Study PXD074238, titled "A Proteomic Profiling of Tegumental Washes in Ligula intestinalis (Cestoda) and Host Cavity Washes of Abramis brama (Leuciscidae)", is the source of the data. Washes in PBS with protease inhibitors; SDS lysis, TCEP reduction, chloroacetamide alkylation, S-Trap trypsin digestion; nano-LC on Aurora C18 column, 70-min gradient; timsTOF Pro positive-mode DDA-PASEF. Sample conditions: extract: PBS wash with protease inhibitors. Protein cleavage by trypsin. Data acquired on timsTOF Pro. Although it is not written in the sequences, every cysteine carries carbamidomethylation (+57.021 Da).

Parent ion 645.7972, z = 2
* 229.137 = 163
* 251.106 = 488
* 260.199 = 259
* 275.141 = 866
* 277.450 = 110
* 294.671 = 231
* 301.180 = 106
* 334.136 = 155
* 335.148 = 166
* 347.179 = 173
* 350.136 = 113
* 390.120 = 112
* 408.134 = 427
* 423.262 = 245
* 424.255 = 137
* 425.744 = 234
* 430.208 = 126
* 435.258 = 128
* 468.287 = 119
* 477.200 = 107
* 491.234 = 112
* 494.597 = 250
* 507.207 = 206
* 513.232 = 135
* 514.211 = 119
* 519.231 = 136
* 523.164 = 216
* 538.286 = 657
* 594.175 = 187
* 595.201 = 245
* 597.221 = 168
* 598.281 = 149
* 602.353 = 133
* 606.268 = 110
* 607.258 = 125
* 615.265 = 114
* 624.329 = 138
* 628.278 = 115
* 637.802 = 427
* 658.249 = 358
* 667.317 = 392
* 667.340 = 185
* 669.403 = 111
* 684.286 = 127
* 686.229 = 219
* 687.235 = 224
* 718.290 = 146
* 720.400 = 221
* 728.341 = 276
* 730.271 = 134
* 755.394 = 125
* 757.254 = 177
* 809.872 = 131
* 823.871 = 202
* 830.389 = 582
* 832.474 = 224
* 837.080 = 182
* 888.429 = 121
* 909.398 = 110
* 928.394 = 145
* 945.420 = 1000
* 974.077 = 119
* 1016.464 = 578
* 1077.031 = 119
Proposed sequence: (fo)-VFADYEDYIK
Reliability: likely
Measured neutral mass: 1289.580 Da
Fragment annotation: 260.199 -> y2+ | 275.141 -> b2+ | 350.136 -> ADY internal | 423.262 -> y3+ | 538.286 -> y4+ | 606.268 -> b5-H2O+ | 667.340 -> y5+ | 830.389 -> y6+ | 928.394 -> y7-NH3+ | 945.420 -> y7+ | 1016.464 -> y8+